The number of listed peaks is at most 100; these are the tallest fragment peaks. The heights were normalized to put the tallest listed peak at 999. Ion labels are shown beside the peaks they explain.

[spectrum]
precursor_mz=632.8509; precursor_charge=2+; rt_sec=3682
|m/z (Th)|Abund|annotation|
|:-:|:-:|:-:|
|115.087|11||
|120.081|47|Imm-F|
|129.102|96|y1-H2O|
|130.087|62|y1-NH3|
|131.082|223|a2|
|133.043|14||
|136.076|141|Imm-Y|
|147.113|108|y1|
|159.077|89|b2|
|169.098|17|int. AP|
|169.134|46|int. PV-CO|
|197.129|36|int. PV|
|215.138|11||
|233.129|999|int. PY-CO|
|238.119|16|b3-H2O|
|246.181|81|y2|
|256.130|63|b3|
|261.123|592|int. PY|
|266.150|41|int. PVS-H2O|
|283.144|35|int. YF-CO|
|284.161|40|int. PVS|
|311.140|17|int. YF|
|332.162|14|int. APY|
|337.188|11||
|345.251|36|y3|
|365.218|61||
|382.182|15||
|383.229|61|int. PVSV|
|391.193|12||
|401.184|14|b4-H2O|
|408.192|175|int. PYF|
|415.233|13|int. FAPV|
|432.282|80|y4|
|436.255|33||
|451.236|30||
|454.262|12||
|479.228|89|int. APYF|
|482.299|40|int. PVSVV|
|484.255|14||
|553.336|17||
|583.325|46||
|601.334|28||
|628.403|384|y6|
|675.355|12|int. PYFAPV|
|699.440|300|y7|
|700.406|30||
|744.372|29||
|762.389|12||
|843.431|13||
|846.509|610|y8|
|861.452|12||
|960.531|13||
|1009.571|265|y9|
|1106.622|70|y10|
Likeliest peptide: SAPYFAPVSVVK [almost certain]
Matched intensity: 92%; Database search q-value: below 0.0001; Precursor neutral mass: 1263.687 Da; Residues whose order the peaks leave open: S1-A2, P7-V8

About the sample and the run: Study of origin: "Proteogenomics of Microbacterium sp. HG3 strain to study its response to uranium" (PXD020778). The sample comes from Microbacterium sp. The sample: strain: HG3. Protease: trypsin. The spectra were recorded on Q Exactive HF.